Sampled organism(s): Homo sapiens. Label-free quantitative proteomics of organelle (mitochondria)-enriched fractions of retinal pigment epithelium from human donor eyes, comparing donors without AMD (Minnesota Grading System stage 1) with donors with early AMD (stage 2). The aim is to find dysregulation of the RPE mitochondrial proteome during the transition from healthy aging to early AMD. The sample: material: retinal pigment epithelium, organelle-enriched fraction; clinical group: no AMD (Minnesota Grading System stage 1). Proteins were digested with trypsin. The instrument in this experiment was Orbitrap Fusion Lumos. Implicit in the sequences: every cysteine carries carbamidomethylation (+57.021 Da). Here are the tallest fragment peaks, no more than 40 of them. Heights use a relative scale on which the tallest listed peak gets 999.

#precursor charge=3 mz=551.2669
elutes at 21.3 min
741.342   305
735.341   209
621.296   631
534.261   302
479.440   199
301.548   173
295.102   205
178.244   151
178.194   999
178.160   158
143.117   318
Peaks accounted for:
143.117 a2
534.261 y6
621.296 y7
735.341 b10
741.342 y19²⁺
Proposed sequence: AVGAGHGAGGPGAASSSGGAR (prob. 60%); or something else (prob. 40%)